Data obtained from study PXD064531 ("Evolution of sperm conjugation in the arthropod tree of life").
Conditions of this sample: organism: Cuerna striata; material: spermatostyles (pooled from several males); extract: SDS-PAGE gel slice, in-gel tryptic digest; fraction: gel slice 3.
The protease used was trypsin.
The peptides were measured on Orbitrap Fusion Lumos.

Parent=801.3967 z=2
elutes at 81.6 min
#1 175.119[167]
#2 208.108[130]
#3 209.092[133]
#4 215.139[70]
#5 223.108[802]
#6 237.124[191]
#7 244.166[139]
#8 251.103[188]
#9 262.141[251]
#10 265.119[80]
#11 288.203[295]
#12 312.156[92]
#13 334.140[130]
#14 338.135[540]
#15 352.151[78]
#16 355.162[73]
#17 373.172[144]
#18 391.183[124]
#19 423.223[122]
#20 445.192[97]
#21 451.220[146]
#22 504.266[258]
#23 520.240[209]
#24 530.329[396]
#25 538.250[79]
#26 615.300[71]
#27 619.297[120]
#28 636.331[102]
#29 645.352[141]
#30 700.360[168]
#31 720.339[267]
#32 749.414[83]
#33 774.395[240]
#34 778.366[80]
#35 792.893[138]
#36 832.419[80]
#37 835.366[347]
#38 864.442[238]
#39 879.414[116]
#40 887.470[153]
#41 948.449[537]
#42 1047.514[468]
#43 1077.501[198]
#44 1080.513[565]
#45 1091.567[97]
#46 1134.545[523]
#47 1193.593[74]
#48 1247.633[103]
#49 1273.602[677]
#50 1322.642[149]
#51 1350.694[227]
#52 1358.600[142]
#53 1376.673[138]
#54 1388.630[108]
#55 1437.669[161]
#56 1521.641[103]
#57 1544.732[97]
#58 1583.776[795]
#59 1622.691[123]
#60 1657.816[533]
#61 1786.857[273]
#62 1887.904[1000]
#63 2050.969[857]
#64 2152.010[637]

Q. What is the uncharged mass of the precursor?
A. 1600.779 Da = 2 × (m/z − 1.00728).

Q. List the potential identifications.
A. {"QPELSVLDTDLEDK": "very strong, 99%"}

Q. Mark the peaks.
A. {"b10-18": 1080.513, "b3-17": 338.135, "y8": 948.449, "y10": 1134.545, "y9": 1047.514, "y7": 835.366, "y6": 720.339, "y4": 504.266, "y2": 262.141, "b8-18": 864.442, "b13-18": 1437.669, "b12-18": 1322.642, "b4-17": 451.220, "y3-18": 373.172, "p-17^2": 792.893, "y12": 1376.673, "b2-17": 209.092, "b2-18": 208.108, "y3": 391.183, "y5": 619.297, "y11": 1247.633, "b6-18": 636.331, "int. LDTD": 445.192, "b7-18": 749.414, "b5-17": 538.250, "b11-18": 1193.593, "b3": 355.162}